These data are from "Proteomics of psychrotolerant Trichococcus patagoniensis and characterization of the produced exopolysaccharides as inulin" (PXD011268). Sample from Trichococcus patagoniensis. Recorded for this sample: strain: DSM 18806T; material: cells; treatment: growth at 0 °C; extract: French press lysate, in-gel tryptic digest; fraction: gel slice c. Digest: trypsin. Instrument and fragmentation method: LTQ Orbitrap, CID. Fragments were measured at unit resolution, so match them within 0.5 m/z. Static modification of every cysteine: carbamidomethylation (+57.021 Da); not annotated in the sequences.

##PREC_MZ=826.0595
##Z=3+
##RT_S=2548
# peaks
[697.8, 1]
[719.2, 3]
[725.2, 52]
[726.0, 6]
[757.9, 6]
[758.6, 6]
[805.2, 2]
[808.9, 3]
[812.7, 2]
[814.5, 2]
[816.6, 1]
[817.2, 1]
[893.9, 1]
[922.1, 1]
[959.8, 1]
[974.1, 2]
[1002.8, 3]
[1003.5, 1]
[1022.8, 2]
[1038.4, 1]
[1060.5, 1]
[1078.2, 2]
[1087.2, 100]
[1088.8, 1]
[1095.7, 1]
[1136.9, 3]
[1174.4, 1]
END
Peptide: GFVPASMVEDHFVEDFSSYKGK
Posterior probability: 90%
PTMs: none
Elemental formula: C113H162N26O35S
Calculated mass: 2475.1417 Da
Mass error: +6.1 ppm
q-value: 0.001
Species: Trichococcus patagoniensis
Annotation:
mz,ion
1087.2,y19++
725.2,y19+++
1002.8,y17++
1078.2,y19-H2O++